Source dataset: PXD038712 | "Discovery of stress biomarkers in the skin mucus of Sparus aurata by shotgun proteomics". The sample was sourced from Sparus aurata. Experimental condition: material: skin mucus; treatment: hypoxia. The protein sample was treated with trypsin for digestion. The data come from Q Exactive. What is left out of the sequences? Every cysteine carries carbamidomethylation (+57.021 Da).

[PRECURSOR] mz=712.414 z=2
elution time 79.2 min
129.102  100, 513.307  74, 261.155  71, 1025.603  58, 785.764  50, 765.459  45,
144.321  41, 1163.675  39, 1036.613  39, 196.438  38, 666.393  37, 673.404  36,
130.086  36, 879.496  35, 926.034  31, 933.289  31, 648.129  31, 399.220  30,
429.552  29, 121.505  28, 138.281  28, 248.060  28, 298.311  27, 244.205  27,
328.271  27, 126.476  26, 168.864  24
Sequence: IGIDPRLEGIVNK (prob. 0.90)
Mods: none; Molecular formula: C63H110N18O19; Monoisotopic mass: 1422.8195 Da; Matched intensity: 46%; Backbone bonds with an ion: 3 of 12; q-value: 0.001; Species: Sparus aurata; Observed mass: 1422.813 Da; Order taken from the database: I1-D4, P5-L7, E8-V11, N12-K13
Matched peaks:
  129.102 y1-H2O
  513.307 y9++
  261.155 y2
  1025.603 y9
  765.459 b7
  1163.675 b11
  666.393 PRLEGI internal
  130.086 y1-NH3
  399.220 b4